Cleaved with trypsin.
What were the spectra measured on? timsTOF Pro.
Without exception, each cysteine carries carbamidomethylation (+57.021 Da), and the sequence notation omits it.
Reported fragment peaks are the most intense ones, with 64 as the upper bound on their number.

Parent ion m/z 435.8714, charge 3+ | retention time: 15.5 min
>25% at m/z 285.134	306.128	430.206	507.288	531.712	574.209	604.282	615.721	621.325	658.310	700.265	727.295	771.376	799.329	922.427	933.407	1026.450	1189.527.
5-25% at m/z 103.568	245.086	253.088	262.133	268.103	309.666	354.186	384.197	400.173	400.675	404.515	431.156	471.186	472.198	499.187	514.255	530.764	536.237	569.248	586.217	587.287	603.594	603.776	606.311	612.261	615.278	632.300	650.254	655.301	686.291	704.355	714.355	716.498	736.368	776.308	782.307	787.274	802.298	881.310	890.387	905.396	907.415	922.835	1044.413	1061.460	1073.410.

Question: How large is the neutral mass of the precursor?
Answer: 1304.592 Da = 3 × (m/z − 1.00728).

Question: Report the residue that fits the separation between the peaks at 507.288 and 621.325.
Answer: Between the peaks lies a gap of 114.037, matching asparagine (N), for which the residue mass is 114.043.

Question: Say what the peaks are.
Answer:
mz,ion
507.288,y_4
621.325,y_5 +N
736.368,y_6 +D
922.427,y_8 +DA
603.776,y_10²⁺ +FH
384.197,b_3 +VFH
799.329,b_7
400.173,b_7²⁺
905.396,y_8-NH3
1189.527,y_10-NH3
782.307,b_7-NH3
430.206,precursor-NH3³⁺

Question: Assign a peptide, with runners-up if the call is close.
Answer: VFHDADNFNVK
Confidence: 85%
Also possible: none found

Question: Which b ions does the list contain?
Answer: b3 and b7.

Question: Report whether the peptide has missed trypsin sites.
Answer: None.